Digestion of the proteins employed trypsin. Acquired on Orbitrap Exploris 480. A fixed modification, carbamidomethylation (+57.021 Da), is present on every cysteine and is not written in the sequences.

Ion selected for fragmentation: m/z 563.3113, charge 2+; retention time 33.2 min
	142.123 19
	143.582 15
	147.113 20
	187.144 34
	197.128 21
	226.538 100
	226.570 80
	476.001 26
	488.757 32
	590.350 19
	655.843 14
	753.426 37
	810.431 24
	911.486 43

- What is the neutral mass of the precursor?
  A neutral mass of 1124.608 Da follows from (m/z − 1.00728) × 2.

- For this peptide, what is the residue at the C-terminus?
  K, lysine.

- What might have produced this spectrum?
  LTTGYSASVVK - 0.99

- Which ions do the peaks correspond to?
  - y1, 147.113
- a2, 187.144
- b2-H2O, 197.128
- y6, 590.350
- y7, 753.426
- y8, 810.431
- y9, 911.486

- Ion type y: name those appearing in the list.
  y1, y6, y7, y8 and y9.

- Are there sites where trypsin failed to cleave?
  There are none.

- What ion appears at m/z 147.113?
  m/z 147.113 = y1; the last residue (K), charge 1+.